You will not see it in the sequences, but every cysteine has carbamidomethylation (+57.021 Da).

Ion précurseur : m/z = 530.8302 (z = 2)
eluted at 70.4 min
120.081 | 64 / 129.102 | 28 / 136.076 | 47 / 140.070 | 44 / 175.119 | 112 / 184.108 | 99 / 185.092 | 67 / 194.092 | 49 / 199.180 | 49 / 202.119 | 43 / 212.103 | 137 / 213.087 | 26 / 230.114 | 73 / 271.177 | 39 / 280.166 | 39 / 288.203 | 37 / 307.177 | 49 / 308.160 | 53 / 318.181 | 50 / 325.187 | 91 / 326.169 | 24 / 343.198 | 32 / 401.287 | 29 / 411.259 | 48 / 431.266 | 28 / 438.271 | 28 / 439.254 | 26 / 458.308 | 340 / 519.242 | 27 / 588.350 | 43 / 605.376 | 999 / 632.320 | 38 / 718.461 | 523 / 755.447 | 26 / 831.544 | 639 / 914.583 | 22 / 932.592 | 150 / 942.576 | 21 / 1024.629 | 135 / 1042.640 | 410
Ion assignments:
F immonium	120.081
y_1	175.119
a_2	202.119
b_2-H2O	212.103
b_2-NH3	213.087
b_2	230.114
y_2-NH3	271.177
y_2	288.203
int(IFG)	318.181
b_3-H2O	325.187
b_3-NH3	326.169
b_3	343.198
y_3	401.287
int(LIFG)	431.266
b_4-H2O	438.271
b_4-NH3	439.254
y_4	458.308
y_5-NH3	588.350
y_5	605.376
y_6	718.461
b_7-H2O	755.447
y_7	831.544
y_8-H2O	914.583
y_8	932.592
Interpretation: QTLIFGLIR
Estimated confidence: very high
Precursor mass error: +1.7 ppm
Explained intensity: 75%
Cleavages seen: 8 of 8
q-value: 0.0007
Order not shown by the fragments: none

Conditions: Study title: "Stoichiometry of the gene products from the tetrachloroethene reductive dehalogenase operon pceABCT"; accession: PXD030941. Digestion: trypsin. Instrument for these spectra: Orbitrap Exploris 480.